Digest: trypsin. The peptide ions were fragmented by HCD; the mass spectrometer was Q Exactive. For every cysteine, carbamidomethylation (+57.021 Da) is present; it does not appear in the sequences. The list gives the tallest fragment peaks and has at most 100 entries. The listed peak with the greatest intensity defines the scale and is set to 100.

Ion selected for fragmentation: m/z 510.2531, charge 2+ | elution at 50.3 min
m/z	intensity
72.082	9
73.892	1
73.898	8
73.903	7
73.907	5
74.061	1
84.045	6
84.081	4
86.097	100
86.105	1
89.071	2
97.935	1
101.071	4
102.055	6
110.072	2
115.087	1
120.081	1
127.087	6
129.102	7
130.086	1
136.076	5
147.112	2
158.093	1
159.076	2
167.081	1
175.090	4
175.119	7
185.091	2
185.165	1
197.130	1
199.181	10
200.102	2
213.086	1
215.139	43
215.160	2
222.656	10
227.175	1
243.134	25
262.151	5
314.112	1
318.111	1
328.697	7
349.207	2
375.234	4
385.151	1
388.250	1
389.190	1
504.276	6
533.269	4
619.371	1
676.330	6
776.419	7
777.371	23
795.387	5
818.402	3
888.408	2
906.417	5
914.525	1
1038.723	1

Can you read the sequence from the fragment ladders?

The precursor at m/z 510.2531 with charge 2+ has a neutral mass of 1018.492 Da.

Reading the y ions from the C-terminus, with water plus a proton (19.018) as the start:
y1 175.119: +156.101 = R
y2 262.151: +87.032 = S
y3 375.234: +113.083 = L/I
y4 504.276: +129.042 = E
y6 676.330: +172.054 = a gap that fits D + G (order open)
y7 777.371: +101.041 = T
y8 906.417: +129.046 = E
What remains between the final y ion and the whole peptide (MH+)? 113.08 = L/I

Putting the steps together: LET{172.054}ELSR. This is not a full sequence. Each L may be isoleucine.

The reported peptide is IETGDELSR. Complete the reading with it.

GD weighs 172.048, for the gap of 172.054.
Whole peptide: calculated 1018.493 Da, measured 1018.492.

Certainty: very high, 99%
Annotated peaks: imm(T) = 74.06, imm(E-H2O) = 84.05, imm(L/I) = 86.10, imm(E) = 102.06, y1-NH3 = 158.09, int TG = 159.08, y1 = 175.12, a2 = 215.14, b2 = 243.13, y2 = 262.15, y3 = 375.23, y7^2+ = 389.19, y4 = 504.28, y6 = 676.33, y7 = 777.37, y8-H2O = 888.41, y8 = 906.42